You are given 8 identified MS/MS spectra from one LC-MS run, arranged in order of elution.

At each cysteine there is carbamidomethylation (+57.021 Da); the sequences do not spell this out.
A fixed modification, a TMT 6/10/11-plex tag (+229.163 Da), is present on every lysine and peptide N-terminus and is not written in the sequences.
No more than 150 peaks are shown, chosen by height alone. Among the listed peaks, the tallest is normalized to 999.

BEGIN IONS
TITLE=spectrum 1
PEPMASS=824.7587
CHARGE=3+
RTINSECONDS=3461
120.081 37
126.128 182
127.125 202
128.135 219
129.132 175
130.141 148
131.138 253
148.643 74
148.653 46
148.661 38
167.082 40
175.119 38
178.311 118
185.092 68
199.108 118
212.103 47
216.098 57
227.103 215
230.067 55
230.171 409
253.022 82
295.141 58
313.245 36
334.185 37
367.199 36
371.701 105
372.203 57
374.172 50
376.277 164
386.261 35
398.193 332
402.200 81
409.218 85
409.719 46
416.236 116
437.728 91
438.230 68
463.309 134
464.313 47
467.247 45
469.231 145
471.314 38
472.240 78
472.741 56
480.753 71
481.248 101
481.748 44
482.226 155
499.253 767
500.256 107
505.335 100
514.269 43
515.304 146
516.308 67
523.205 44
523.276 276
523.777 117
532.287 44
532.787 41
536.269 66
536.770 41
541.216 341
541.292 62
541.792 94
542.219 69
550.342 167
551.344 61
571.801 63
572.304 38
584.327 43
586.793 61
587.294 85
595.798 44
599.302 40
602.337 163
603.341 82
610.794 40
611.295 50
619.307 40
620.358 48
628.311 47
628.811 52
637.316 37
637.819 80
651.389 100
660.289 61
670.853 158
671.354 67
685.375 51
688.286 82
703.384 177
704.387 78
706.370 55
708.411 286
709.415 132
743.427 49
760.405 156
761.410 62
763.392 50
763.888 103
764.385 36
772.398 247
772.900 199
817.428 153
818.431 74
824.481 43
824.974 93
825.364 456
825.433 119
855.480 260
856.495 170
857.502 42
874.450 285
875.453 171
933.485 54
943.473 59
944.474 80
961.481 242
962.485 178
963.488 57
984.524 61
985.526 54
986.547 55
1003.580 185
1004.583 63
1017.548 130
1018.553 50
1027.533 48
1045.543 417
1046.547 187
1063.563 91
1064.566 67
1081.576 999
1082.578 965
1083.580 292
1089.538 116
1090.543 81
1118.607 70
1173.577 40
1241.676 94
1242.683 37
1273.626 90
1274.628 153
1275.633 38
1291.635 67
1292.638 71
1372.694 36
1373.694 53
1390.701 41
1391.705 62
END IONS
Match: ADVSTGGGSQTTVPEFGTSSK selected as M+1
Probability correct: 90%
Could also be: none close
Matched peaks: 376.277 is y1 +K, 463.309 is y2 +S, 550.342 is y3 +S, 651.389 is y4 +T, 708.411 is y5 +G, 855.480 is y6 +F, 984.524 is y7 +E, 1081.576 is y8 +P, 541.292 is y8^2+, 416.236 is b2 +AD, 515.304 is b3 +V, 602.337 is b4 +S, 703.384 is b5 +T, 760.405 is b6 +G, 817.428 is b7 +G, 874.450 is b8 +G, 961.481 is b9 +S, 1089.538 is b10 +Q, 1291.635 is b12 +TT, 1390.701 is b13 +V, 1063.563 is y8-H2O, 532.287 is y8-H2O^2+, 584.327 is b4-H2O, 685.375 is b5-H2O, 943.473 is b9-H2O, 1273.626 is b12-H2O, 1372.694 is b13-H2O, 933.485 is a9, 216.098 is internal TGG, 374.172 is internal PEF, 120.081 is immonium F, 230.171 is tag ion, 126.128 is reporter, 127.125 is reporter, 128.135 is reporter, 129.132 is reporter, 130.141 is reporter, 131.138 is reporter, 464.313 is y2 13C, 516.308 is b3 13C, 532.787 is y8-H2O^2+ 13C, 541.792 is y8^2+ 13C, 551.344 is y3 13C, 603.341 is b4 13C, 704.387 is b5 13C, 709.415 is y5 13C, 761.410 is b6 13C, 818.431 is b7 13C, 875.453 is b8 13C, 944.474 is b9-H2O 13C, 962.485 is b9 13C, 963.488 is b9 13C2, 985.526 is y7 13C, 1064.566 is y8-H2O 13C, 1082.578 is y8 13C, 1083.580 is y8 13C2, 1090.543 is b10 13C, 1274.628 is b12-H2O 13C, 1275.633 is b12-H2O 13C2, 1292.638 is b12 13C, 1373.694 is b13-H2O 13C, 1391.705 is b13 13C

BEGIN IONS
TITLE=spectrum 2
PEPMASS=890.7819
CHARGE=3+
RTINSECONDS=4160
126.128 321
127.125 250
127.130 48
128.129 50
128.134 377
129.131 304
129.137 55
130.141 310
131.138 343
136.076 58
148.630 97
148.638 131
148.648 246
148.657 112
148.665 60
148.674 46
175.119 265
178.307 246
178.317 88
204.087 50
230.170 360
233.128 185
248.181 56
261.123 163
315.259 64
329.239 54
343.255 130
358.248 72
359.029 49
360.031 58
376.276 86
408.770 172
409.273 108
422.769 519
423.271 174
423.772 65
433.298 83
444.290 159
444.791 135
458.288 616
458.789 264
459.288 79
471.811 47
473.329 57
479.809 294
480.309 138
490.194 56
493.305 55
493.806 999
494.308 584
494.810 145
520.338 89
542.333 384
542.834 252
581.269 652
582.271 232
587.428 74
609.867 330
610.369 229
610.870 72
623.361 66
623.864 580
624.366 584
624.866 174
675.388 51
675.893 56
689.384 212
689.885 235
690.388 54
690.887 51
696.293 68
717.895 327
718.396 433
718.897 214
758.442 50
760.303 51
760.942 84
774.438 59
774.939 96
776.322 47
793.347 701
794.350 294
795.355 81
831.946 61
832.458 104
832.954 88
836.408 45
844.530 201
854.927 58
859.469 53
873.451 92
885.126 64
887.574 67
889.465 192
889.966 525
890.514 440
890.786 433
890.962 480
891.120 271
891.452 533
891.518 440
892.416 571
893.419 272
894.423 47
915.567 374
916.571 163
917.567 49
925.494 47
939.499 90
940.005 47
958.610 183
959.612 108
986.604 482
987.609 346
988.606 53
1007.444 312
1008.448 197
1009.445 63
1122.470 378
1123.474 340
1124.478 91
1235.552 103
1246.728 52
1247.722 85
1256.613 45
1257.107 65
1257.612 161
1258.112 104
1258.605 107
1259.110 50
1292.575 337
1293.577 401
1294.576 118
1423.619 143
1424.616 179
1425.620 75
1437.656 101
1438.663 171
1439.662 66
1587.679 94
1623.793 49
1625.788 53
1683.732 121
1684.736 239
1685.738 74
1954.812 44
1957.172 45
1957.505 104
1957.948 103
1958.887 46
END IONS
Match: KQEAAPYMGIDDVPDYNER selected as M+1
Probability correct: 99%
Could also be: none close
Matched peaks: 175.119 is y1 +R, 581.269 is y4 +YNE, 696.293 is y5 +D, 793.347 is y6 +P, 892.416 is y7 +V, 1007.444 is y8 +D, 1122.470 is y9 +D, 1235.552 is y10 +I, 1292.575 is y11 +G, 1423.619 is y12 +M, 1683.732 is y14 +PY, 587.428 is b1 +K, 358.248 is b2^2+ +Q, 844.530 is b3 +E, 422.769 is b3^2+, 915.567 is b4 +A, 458.288 is b4^2+, 986.604 is b5 +A, 493.806 is b5^2+, 542.333 is b6^2+ +P, 1246.728 is b7 +Y, 623.864 is b7^2+, 689.384 is b8^2+ +M, 717.895 is b9^2+ +G, 774.438 is b10^2+ +I, 831.946 is b11^2+ +D, 776.322 is y6-NH3, 887.574 is a4, 958.610 is a5, 233.128 is internal PY-CO, 261.123 is internal PY, 490.194 is internal PDYN, 136.076 is immonium Y, 230.170 is tag ion, 126.128 is reporter, 127.125 is reporter, 127.130 is reporter, 128.129 is reporter, 128.134 is reporter, 129.131 is reporter, 129.137 is reporter, 130.141 is reporter, 131.138 is reporter, 423.271 is b3^2+ 13C, 423.772 is b3^2+ 13C2, 458.789 is b4^2+ 13C, 459.288 is b4^2+ 13C2, 494.308 is b5^2+ 13C, 494.810 is b5^2+ 13C2, 542.834 is b6^2+ 13C, 582.271 is y4 13C, 624.366 is b7^2+ 13C, 624.866 is b7^2+ 13C2, 689.885 is b8^2+ 13C, 690.388 is b8^2+ 13C2, 690.887 is b8^2+ 13C3, 718.396 is b9^2+ 13C, 718.897 is b9^2+ 13C2, 774.939 is b10^2+ 13C, 794.350 is y6 13C, 795.355 is y6 13C2, 893.419 is y7 13C, 894.423 is y7 13C2, 916.571 is b4 13C, 917.567 is b4 13C2, 959.612 is a5 13C, 987.609 is b5 13C, 988.606 is b5 13C2, 1008.448 is y8 13C, 1009.445 is y8 13C2, 1123.474 is y9 13C, 1124.478 is y9 13C2, 1247.722 is b7 13C, 1293.577 is y11 13C, 1294.576 is y11 13C2, 1424.616 is y12 13C, 1425.620 is y12 13C2, 1684.736 is y14 13C, 1685.738 is y14 13C2

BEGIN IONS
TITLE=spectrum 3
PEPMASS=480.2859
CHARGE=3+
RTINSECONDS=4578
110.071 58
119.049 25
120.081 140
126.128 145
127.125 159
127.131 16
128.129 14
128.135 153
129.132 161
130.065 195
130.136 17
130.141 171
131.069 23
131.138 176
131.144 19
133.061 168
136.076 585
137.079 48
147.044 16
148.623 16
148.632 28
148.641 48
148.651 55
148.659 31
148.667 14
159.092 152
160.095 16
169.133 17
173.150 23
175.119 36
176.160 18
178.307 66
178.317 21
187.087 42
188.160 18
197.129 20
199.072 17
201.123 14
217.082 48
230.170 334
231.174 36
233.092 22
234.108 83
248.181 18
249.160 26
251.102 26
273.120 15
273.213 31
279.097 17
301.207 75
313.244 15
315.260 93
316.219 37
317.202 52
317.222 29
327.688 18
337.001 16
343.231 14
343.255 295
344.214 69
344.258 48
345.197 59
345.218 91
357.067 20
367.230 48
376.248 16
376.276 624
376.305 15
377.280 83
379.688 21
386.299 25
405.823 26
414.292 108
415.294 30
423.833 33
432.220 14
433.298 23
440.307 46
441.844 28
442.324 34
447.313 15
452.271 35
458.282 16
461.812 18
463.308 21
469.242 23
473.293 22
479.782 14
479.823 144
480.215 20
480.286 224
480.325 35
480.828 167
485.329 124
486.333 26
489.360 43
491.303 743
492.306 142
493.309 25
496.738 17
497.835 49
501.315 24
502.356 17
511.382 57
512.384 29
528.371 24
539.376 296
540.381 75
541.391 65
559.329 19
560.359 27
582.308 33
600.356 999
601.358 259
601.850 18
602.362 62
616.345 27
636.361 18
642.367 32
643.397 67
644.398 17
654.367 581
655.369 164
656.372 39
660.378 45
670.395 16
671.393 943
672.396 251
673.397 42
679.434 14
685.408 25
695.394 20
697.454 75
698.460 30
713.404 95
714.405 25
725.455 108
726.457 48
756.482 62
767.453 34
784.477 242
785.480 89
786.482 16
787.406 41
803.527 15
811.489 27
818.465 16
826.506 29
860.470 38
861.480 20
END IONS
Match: ALADALYDK selected as M+1
Probability correct: 99%
Could also be: none close
Matched peaks: 376.276 is y1 +K, 491.303 is y2 +D, 654.367 is y3 +Y, 327.688 is y3^2+, 767.453 is y4 +L, 301.207 is b1 +A, 414.292 is b2 +L, 485.329 is b3 +A, 600.356 is b4 +D, 671.393 is b5 +A, 784.477 is b6 +L, 473.293 is y2-H2O, 636.361 is y3-H2O, 273.213 is a1, 386.299 is a2, 643.397 is a5, 756.482 is a6, 251.102 is internal YD-CO, 279.097 is internal YD, 136.076 is immonium Y, 230.170 is tag ion, 126.128 is reporter, 127.125 is reporter, 127.131 is reporter, 128.129 is reporter, 128.135 is reporter, 129.132 is reporter, 130.136 is reporter, 130.141 is reporter, 131.138 is reporter, 131.144 is reporter, 137.079 is immonium Y 13C, 231.174 is tag ion 13C, 377.280 is y1 13C, 415.294 is b2 13C, 486.333 is b3 13C, 492.306 is y2 13C, 493.309 is y2 13C2, 601.358 is b4 13C, 602.362 is b4 13C2, 644.398 is a5 13C, 655.369 is y3 13C, 656.372 is y3 13C2, 672.396 is b5 13C, 673.397 is b5 13C2, 785.480 is b6 13C, 786.482 is b6 13C2

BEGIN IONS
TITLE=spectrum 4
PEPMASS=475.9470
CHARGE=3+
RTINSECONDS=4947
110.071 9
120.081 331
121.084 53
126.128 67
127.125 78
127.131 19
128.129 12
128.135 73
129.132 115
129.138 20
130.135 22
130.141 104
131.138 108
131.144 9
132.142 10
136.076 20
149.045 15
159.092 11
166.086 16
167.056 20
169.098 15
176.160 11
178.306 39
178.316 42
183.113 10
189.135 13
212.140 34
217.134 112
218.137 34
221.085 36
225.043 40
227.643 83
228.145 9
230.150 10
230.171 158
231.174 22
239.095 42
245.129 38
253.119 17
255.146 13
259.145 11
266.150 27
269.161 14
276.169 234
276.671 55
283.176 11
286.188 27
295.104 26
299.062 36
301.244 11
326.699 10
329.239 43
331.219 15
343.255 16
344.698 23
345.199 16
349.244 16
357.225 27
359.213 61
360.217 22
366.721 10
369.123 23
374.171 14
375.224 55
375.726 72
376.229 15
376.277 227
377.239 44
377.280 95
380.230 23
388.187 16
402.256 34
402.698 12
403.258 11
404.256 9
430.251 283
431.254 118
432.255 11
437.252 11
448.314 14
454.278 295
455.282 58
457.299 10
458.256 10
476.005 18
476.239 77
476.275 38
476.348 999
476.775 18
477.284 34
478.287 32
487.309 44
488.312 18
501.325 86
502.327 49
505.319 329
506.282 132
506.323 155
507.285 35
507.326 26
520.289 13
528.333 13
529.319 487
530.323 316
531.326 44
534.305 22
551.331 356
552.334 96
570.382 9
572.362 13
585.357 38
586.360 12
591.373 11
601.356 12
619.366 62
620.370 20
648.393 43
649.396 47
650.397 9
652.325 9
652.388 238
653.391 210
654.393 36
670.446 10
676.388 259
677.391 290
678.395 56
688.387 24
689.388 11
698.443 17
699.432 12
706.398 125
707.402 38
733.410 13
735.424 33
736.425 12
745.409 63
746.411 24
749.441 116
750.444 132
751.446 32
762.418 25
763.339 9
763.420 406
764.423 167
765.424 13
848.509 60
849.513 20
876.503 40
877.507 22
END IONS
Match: EAVFPFEK selected as M+1
Probability correct: 99%
Could also be: none close
Matched peaks: 376.277 is y1 +K, 505.319 is y2 +E, 652.388 is y3 +F, 326.699 is y3^2+, 749.441 is y4 +P, 375.224 is y4^2+, 359.213 is b1 +E, 430.251 is b2 +A, 529.319 is b3 +V, 676.388 is b4 +F, 487.309 is y2-H2O, 331.219 is a1, 402.256 is a2, 501.325 is a3, 648.393 is a4, 374.171 is internal PFE, 120.081 is immonium F, 230.171 is tag ion, 126.128 is reporter, 127.125 is reporter, 127.131 is reporter, 128.129 is reporter, 128.135 is reporter, 129.132 is reporter, 129.138 is reporter, 130.135 is reporter, 130.141 is reporter, 131.138 is reporter, 131.144 is reporter, 121.084 is immonium F 13C, 132.142 is reporter 13C, 231.174 is tag ion 13C, 360.217 is b1 13C, 375.726 is y4^2+ 13C, 376.229 is y4^2+ 13C2, 377.280 is y1 13C, 403.258 is a2 13C, 431.254 is b2 13C, 432.255 is b2 13C2, 488.312 is y2-H2O 13C, 502.327 is a3 13C, 506.323 is y2 13C, 507.326 is y2 13C2, 530.323 is b3 13C, 531.326 is b3 13C2, 649.396 is a4 13C, 650.397 is a4 13C2, 653.391 is y3 13C, 654.393 is y3 13C2, 677.391 is b4 13C, 678.395 is b4 13C2, 750.444 is y4 13C, 751.446 is y4 13C2

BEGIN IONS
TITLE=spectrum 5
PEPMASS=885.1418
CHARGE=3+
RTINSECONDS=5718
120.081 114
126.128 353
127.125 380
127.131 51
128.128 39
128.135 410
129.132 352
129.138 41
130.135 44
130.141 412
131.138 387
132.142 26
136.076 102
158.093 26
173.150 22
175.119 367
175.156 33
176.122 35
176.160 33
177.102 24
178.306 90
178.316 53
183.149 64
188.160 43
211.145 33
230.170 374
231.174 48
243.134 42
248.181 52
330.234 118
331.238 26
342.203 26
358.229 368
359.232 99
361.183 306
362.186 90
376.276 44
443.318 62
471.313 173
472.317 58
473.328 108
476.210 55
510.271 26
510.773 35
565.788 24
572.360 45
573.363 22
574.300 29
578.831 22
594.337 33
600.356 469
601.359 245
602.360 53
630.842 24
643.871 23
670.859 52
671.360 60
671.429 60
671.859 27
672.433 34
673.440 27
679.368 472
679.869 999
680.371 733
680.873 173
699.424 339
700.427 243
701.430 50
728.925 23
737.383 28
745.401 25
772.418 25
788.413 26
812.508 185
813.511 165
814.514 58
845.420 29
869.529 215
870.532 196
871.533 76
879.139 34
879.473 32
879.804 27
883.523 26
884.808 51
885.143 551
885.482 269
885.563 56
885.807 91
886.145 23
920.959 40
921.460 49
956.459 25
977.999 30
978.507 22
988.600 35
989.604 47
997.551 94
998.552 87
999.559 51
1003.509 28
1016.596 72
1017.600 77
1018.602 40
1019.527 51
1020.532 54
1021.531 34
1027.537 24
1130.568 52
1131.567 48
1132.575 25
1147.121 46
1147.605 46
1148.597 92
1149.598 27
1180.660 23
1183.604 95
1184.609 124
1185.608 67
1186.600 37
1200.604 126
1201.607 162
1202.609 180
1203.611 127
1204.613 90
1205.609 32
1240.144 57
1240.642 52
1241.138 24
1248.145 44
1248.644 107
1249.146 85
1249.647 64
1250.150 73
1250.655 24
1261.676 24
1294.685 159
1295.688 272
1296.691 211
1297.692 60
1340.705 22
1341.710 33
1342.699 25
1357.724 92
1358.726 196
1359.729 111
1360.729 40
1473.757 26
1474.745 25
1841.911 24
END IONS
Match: QIEVLGFYDPLQGKEDADR selected as M+2
Probability correct: 98%
Could also be: none close
Matched peaks: 175.119 is y1 +R, 361.183 is y3 +AD, 476.210 is y4 +D, 1019.527 is y7 +GKE, 510.271 is y7^2+, 574.300 is y8^2+ +Q, 630.842 is y9^2+ +L, 1357.724 is y10 +P, 679.368 is y10^2+, 358.229 is b1 +Q, 471.313 is b2 +I, 600.356 is b3 +E, 699.424 is b4 +V, 812.508 is b5 +L, 869.529 is b6 +G, 1016.596 is b7 +F, 1294.685 is b9 +YD, 158.093 is y1-NH3, 1130.568 is y8-NH3, 565.788 is y8-NH3^2+, 1340.705 is y10-NH3, 670.859 is y10-NH3^2+, 330.234 is a1, 443.318 is a2, 572.360 is a3, 671.429 is a4, 988.600 is a7, 183.149 is internal PL-CO, 211.145 is internal PL, 243.134 is internal IE, 342.203 is internal IEV, 120.081 is immonium F, 136.076 is immonium Y, 230.170 is tag ion, 126.128 is reporter, 127.125 is reporter, 127.131 is reporter, 128.128 is reporter, 128.135 is reporter, 129.132 is reporter, 129.138 is reporter, 130.135 is reporter, 130.141 is reporter, 131.138 is reporter, 132.142 is reporter 13C, 176.122 is y1 13C, 231.174 is tag ion 13C, 331.238 is a1 13C, 359.232 is b1 13C, 362.186 is y3 13C, 472.317 is b2 13C, 510.773 is y7^2+ 13C, 573.363 is a3 13C, 601.359 is b3 13C, 602.360 is b3 13C2, 671.360 is y10-NH3^2+ 13C, 671.859 is y10-NH3^2+ 13C2, 672.433 is a4 13C, 673.440 is a4 13C2, 679.869 is y10^2+ 13C, 680.371 is y10^2+ 13C2, 680.873 is y10^2+ 13C3, 700.427 is b4 13C, 701.430 is b4 13C2, 813.511 is b5 13C, 814.514 is b5 13C2, 870.532 is b6 13C, 871.533 is b6 13C2, 989.604 is a7 13C, 1017.600 is b7 13C, 1018.602 is b7 13C2, 1020.532 is y7 13C, 1021.531 is y7 13C2, 1131.567 is y8-NH3 13C, 1132.575 is y8-NH3 13C2, 1295.688 is b9 13C, 1296.691 is b9 13C2, 1297.692 is b9 13C3, 1341.710 is y10-NH3 13C, 1358.726 is y10 13C, 1359.729 is y10 13C2, 1360.729 is y10 13C3

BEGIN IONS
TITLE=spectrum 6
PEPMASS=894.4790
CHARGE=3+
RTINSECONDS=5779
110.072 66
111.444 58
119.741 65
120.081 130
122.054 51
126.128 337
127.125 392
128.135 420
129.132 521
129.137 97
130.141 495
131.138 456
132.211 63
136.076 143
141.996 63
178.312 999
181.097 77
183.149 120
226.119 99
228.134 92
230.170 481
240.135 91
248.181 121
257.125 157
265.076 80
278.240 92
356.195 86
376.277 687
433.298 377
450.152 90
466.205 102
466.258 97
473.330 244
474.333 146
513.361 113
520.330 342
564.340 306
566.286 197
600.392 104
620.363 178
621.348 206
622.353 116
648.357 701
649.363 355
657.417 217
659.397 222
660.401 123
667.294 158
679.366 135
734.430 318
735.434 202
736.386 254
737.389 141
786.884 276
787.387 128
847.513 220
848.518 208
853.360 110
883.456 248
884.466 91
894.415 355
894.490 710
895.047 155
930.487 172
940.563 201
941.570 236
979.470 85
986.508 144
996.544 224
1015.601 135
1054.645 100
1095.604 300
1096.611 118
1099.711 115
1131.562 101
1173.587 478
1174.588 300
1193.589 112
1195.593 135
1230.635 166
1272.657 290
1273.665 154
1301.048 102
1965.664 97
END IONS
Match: SSPFPGQNSVQQVVIFGDMGK selected as M+1
Probability correct: 99%
Could also be: none close
Matched peaks: 376.277 is y1 +K, 433.298 is y2 +G, 564.340 is y3 +M, 679.366 is y4 +D, 736.386 is y5 +G, 883.456 is y6 +F, 996.544 is y7 +I, 1095.604 is y8 +V, 648.357 is b4, 930.487 is b7 +PGQ, 1131.562 is b9 +NS, 1230.635 is b10 +V, 620.363 is a4, 356.195 is internal VQQ, 120.081 is immonium F, 230.170 is tag ion, 126.128 is reporter, 127.125 is reporter, 128.135 is reporter, 129.132 is reporter, 129.137 is reporter, 130.141 is reporter, 131.138 is reporter, 649.363 is b4 13C, 737.389 is y5 13C, 884.466 is y6 13C, 1096.611 is y8 13C

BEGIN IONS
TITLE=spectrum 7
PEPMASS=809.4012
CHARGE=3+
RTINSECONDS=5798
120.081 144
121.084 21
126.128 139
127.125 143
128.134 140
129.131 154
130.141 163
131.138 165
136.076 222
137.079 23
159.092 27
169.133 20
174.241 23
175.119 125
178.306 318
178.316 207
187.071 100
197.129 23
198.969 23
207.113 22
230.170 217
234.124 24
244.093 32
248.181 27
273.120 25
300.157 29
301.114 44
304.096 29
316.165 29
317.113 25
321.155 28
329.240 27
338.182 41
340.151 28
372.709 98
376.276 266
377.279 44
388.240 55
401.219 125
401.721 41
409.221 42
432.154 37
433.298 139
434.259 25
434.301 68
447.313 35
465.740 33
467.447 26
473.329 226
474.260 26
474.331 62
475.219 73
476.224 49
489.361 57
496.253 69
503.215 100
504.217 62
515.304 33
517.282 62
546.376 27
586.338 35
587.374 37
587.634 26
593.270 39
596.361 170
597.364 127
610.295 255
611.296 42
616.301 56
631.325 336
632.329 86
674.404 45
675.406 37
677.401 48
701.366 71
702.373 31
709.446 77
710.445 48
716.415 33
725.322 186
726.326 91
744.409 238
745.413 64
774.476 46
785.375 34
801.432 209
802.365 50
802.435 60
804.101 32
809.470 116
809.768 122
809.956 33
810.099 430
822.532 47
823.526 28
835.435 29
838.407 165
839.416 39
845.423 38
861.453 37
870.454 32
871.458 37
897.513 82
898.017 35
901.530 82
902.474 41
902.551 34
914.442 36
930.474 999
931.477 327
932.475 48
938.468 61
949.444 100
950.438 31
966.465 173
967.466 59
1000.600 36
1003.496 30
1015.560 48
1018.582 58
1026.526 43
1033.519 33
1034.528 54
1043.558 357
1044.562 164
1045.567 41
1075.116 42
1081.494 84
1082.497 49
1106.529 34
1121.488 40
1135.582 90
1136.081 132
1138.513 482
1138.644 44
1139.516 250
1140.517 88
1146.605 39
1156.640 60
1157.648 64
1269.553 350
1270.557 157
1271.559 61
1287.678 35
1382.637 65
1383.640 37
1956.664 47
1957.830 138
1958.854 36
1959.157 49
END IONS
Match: SAENLGELLMGDQIDNSAYR selected as M+1
Probability correct: 99%
Could also be: none close
Matched peaks: 175.119 is y1 +R, 338.182 is y2 +Y, 409.221 is y3 +A, 496.253 is y4 +S, 610.295 is y5 +N, 725.322 is y6 +D, 838.407 is y7 +I, 966.465 is y8 +Q, 1081.494 is y9 +D, 1138.513 is y10 +G, 1269.553 is y11 +M, 1382.637 is y12 +L, 388.240 is b2 +SA, 517.282 is b3 +E, 631.325 is b4 +N, 744.409 is b5 +L, 801.432 is b6 +G, 930.474 is b7 +E, 1043.558 is b8 +L, 1156.640 is b9 +L, 1287.678 is b10 +M, 321.155 is y2-NH3, 593.270 is y5-NH3, 949.444 is y8-NH3, 475.219 is y8-NH3^2+, 1121.488 is y10-NH3, 1026.526 is b8-NH3, 716.415 is a5, 902.474 is a7, 1015.560 is a8, 187.071 is internal GE, 244.093 is internal EN, 273.120 is internal NSA, 300.157 is internal LGE, 301.114 is internal GDQ, 304.096 is internal MGD, 432.154 is internal MGDQ, 136.076 is immonium Y, 230.170 is tag ion, 126.128 is reporter, 127.125 is reporter, 128.134 is reporter, 129.131 is reporter, 130.141 is reporter, 131.138 is reporter, 137.079 is immonium Y 13C, 611.296 is y5 13C, 632.329 is b4 13C, 726.326 is y6 13C, 745.413 is b5 13C, 802.435 is b6 13C, 839.416 is y7 13C, 931.477 is b7 13C, 932.475 is b7 13C2, 967.466 is y8 13C, 1044.562 is b8 13C, 1045.567 is b8 13C2, 1082.497 is y9 13C, 1139.516 is y10 13C, 1140.517 is y10 13C2, 1157.648 is b9 13C, 1270.557 is y11 13C, 1271.559 is y11 13C2, 1383.640 is y12 13C

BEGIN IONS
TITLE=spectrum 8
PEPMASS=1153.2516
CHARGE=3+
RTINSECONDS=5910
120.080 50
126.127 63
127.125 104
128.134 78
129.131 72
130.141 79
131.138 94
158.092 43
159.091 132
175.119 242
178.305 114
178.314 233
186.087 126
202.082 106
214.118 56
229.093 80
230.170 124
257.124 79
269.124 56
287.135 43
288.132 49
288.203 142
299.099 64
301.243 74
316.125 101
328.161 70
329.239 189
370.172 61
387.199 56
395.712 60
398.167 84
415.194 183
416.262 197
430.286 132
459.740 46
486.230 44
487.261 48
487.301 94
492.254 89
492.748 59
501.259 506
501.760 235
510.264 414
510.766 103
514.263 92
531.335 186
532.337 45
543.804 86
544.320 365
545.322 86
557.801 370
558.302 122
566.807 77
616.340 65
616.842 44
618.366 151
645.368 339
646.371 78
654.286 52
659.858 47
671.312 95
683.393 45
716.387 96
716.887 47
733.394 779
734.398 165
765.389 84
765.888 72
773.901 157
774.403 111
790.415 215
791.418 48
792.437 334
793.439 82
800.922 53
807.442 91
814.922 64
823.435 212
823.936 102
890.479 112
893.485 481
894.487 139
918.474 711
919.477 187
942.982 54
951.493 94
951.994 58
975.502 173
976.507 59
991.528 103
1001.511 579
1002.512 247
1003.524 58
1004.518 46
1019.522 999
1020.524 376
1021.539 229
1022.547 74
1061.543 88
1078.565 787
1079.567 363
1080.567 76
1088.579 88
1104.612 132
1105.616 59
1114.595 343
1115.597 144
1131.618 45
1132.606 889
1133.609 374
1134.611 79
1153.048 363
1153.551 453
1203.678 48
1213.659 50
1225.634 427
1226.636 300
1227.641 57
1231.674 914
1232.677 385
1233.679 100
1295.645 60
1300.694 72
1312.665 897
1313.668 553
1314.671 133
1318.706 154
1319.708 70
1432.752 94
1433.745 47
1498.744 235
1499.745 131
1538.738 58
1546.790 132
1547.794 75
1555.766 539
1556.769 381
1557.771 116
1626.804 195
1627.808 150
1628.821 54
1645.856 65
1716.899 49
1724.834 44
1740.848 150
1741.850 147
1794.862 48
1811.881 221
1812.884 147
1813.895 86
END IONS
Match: VTTSDGQTIVSNNVANAGWSFGQTFTGAQLR selected as M+1
Probability correct: 99%
Could also be: none close
Matched peaks: 175.119 is y1 +R, 288.203 is y2 +L, 416.262 is y3 +Q, 487.301 is y4 +A, 544.320 is y5 +G, 645.368 is y6 +T, 792.437 is y7 +F, 893.485 is y8 +T, 1078.565 is y10 +GQ, 1225.634 is y11 +F, 1312.665 is y12 +S, 1498.744 is y13 +W, 1555.766 is y14 +G, 1626.804 is y15 +A, 1740.848 is y16 +N, 1811.881 is y17 +A, 329.239 is b1 +V, 430.286 is b2 +T, 531.335 is b3 +T, 618.366 is b4 +S, 733.394 is b5 +D, 790.415 is b6 +G, 918.474 is b7 +Q, 1019.522 is b8 +T, 1132.606 is b9 +I, 1231.674 is b10 +V, 1318.706 is b11 +S, 1432.752 is b12 +N, 1546.790 is b13 +N, 1645.856 is b14 +V, 1716.899 is b15 +A, 158.092 is y1-NH3, 1061.543 is y10-NH3, 1295.645 is y12-NH3, 1538.738 is y14-NH3, 1794.862 is y17-NH3, 1001.511 is b8-H2O, 1114.595 is b9-H2O, 1213.659 is b10-H2O, 1300.694 is b11-H2O, 301.243 is a1, 890.479 is a7, 991.528 is a8, 1104.612 is a9, 1203.678 is a10, 186.087 is internal GQ, 202.082 is internal SN, 214.118 is internal NV, 229.093 is internal NN, 257.124 is internal ANA, 269.124 is internal GQT-H2O, 287.135 is internal GQT, 316.125 is internal SNN, 328.161 is internal NNV, 415.194 is internal VSNN, 120.080 is immonium F, 159.091 is immonium W, 230.170 is tag ion, 126.127 is reporter, 127.125 is reporter, 128.134 is reporter, 129.131 is reporter, 130.141 is reporter, 131.138 is reporter, 532.337 is b3 13C, 545.322 is y5 13C, 646.371 is y6 13C, 734.398 is b5 13C, 791.418 is b6 13C, 793.439 is y7 13C, 894.487 is y8 13C, 919.477 is b7 13C, 1002.512 is b8-H2O 13C, 1003.524 is b8-H2O 13C2, 1020.524 is b8 13C, 1079.567 is y10 13C, 1080.567 is y10 13C2, 1105.616 is a9 13C, 1115.597 is b9-H2O 13C, 1133.609 is b9 13C, 1134.611 is b9 13C2, 1226.636 is y11 13C, 1227.641 is y11 13C2, 1232.677 is b10 13C, 1233.679 is b10 13C2, 1313.668 is y12 13C, 1314.671 is y12 13C2, 1319.708 is b11 13C, 1433.745 is b12 13C, 1499.745 is y13 13C, 1547.794 is b13 13C, 1556.769 is y14 13C, 1557.771 is y14 13C2, 1627.808 is y15 13C, 1628.821 is y15 13C2, 1741.850 is y16 13C, 1812.884 is y17 13C, 1813.895 is y17 13C2

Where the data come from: Sample species: Arabidopsis thaliana. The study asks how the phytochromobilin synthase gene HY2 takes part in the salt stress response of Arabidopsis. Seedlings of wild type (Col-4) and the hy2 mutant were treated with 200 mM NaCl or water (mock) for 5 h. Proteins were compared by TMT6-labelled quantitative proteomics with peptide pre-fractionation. Sample conditions: strain: Col-4; material: seedlings; genotype: wild type; medium: half-strength Murashige and Skoog, 1% sucrose, agar; fraction: 5. Enzyme used for proteolysis: trypsin. Precursors were fragmented using HCD; instrument: Orbitrap Fusion Lumos.